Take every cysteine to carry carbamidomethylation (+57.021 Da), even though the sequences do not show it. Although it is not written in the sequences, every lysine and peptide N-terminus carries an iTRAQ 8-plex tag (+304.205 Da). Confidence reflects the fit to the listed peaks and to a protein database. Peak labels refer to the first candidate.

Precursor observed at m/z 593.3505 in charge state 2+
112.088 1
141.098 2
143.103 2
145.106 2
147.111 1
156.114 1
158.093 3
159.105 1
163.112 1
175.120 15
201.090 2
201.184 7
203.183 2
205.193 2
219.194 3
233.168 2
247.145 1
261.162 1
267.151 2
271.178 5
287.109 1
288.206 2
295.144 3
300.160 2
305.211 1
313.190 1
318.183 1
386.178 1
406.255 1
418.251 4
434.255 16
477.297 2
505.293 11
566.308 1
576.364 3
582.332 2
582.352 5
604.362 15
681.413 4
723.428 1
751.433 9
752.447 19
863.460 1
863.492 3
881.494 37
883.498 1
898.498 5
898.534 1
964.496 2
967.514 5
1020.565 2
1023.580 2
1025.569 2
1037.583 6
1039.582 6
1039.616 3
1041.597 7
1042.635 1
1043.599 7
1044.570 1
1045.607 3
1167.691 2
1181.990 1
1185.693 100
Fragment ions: R-NH3 immonium 112.09, y1-NH3 158.09, y1 175.12, y2-NH3 271.18, y2 288.21, internal AVF 318.18, a1 406.26, y3-NH3 418.25, b1 434.26, a2 477.30, b2 505.29, a3 576.36, y4 582.33, b3 604.36, y5 681.41, b4 751.43, y6 752.45, b5 898.50, precursor 1185.69
Peptide call: EAVFFLR - almost certain, 99%
PTMs: only the fixed ones
Chemical formula: C50[13C]7H88N13[15N]O13
Precursor error: +0.3 ppm
Backbone bonds with an ion: 6 of 6
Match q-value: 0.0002
Precursor neutral mass: 1184.686 Da
Residues whose order the peaks leave open: none

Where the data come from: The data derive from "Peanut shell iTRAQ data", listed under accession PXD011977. The sample is from Arachis hypogaea. Sample conditions: run type: fraction series; material: shell; extract: high-pH reversed-phase peptide fraction; itraq channels: mixed treatment conditions. The peptides result from digestion with trypsin. The instrument used was TripleTOF 5600.